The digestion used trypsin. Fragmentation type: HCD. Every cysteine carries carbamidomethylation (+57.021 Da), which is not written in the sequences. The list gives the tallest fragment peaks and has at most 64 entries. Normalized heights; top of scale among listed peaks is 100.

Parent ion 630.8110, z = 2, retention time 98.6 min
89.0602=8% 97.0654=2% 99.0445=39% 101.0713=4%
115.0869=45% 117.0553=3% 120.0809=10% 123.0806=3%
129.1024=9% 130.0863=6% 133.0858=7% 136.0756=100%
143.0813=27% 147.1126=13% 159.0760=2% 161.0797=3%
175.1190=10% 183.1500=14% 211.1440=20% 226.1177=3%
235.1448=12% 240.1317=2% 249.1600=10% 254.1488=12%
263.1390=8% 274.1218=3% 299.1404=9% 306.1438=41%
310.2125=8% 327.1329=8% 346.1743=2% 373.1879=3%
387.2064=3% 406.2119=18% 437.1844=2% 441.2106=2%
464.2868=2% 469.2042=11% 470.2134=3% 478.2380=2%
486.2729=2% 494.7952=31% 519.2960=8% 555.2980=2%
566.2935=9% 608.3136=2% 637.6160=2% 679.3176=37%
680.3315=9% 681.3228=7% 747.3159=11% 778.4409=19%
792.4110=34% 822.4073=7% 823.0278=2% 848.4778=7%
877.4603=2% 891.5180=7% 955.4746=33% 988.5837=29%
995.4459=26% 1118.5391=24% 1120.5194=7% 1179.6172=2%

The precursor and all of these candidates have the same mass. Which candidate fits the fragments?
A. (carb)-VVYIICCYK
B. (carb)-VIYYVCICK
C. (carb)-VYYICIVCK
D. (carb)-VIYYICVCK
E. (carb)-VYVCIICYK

Answer: C
A count of matched b and y ions gives 4 for A, 4 for B, 11 for C, 5 for D and 7 for E.

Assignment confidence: 0.99
Peak labels: [(115.0869, "a1"), (129.1024, "y1-H2O"), (130.0863, "y1-NH3"), (136.0756, "imm(Y)"), (143.0813, "b1"), (147.1126, "y1"), (274.1218, "int IC"), (299.1404, "int YY-CO"), (306.1438, "b2"), (327.1329, "int YY"), (373.1879, "int CIV"), (387.2064, "int ICI"), (406.2119, "y3"), (437.1844, "int YIC"), (441.2106, "a3"), (469.2042, "b3"), (478.2380, "y7²⁺"), (486.2729, "int ICIV"), (519.2960, "y4"), (679.3176, "y5"), (792.4110, "y6"), (955.4746, "y7"), (1118.5391, "y8")]